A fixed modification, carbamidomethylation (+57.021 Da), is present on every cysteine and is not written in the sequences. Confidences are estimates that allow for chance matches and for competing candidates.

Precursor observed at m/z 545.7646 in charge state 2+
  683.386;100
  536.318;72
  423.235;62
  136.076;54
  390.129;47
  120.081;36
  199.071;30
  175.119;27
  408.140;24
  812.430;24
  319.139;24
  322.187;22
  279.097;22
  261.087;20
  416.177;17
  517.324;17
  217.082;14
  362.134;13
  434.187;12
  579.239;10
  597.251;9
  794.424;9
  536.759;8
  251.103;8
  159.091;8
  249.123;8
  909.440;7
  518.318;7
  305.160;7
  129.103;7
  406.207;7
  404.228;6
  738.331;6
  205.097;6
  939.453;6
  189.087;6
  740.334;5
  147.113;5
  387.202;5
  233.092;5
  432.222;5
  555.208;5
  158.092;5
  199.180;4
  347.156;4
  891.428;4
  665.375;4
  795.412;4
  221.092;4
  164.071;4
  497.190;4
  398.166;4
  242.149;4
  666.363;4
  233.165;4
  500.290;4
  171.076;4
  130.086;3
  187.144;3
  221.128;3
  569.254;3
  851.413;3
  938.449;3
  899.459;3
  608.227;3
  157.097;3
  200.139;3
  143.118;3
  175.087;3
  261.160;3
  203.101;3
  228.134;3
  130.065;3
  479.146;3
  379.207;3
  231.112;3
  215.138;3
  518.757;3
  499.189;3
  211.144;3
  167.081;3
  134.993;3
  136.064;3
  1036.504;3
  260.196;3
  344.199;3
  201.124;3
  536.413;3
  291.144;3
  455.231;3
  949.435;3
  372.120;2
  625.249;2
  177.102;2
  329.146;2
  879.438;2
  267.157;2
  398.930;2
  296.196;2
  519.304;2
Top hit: [+27.9949]-YSEFLTFR (75%); YS[+27.9949]EFLTFR (15%)
These differ only in where the modification sits.
Peak assignments (top candidate): imm(F) 120.081 | imm(Y) 136.076 | y1-NH3+ 158.092 | a1+ 164.071 | y1+ 175.119 | LT-CO internal 187.144 | SE-CO internal 189.087 | SE-H2O internal 199.071 | LT internal 215.138 | SE internal 217.082 | TF-CO internal 221.128 | TF-H2O internal 231.112 | FL-CO internal 233.165 | TF internal 249.123 | a2+ 251.103 | b2-H2O+ 261.087 | FL internal 261.160 | b2+ 279.097 | y2-NH3+ 305.160 | y2+ 322.187 | b3-H2O+ 390.129 | y3-NH3+ 406.207 | b3+ 408.140 | y3+ 423.235 | y4+ 536.318 | prec-H2O++ 536.759 | b4+ 555.208 | y5-H2O+ 665.375 | y5-NH3+ 666.363 | y5+ 683.386 | y6-H2O+ 794.424 | y6+ 812.430 | y7+ 899.459

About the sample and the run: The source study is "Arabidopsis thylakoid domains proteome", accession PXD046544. Organism(s): Arabidopsis thaliana. Recorded for this sample: strain: Col-0; genotype: wild type; material: thylakoid stroma lamellae fraction. The protease here was trypsin. Acquisition: HCD on Q Exactive.